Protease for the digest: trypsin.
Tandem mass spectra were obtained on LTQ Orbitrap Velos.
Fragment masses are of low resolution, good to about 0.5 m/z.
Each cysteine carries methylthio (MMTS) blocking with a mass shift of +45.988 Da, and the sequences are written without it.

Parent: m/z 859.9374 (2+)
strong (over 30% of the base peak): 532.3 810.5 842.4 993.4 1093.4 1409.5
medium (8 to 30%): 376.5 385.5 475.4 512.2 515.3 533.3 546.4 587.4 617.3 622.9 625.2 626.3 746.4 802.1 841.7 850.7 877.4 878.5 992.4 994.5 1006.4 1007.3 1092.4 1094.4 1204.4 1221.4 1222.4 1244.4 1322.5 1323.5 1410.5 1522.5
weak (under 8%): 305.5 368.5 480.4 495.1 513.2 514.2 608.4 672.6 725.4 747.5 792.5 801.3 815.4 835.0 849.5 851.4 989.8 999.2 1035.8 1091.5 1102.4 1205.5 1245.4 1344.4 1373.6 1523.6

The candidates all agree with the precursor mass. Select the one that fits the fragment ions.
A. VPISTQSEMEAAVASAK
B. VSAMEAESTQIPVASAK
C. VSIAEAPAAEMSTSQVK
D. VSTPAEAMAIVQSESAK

Candidate A, VPISTQSEMEAAVASAK. Ion matches (b and y): 18 for A, 5 for B, 1 for C and 4 for D.

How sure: firm
Explained peaks: 475.4: y5, 546.4: y6, 617.3: y7, 746.4: y8, 877.4: y9, 1006.4: y10, 1093.4: y11, 1221.4: y12, 1322.5: y13, 1409.5: y14, 1522.5: y15, 810.5: y16^2, 842.4: b8, 1102.4: b10, 1244.4: b12, 1204.4: y12-NH3, 801.3: y16-H2O^2, 480.4: b5-H2O, 608.4: b6-H2O, 850.7: parent-H2O^2, 747.5: y8 13C, 878.5: y9 13C, 1007.3: y10 13C, 1094.4: y11 13C, 1205.5: y12-NH3 13C, 1222.4: y12 13C, 1245.4: b12 13C, 1323.5: y13 13C, 1410.5: y14 13C, 1523.6: y15 13C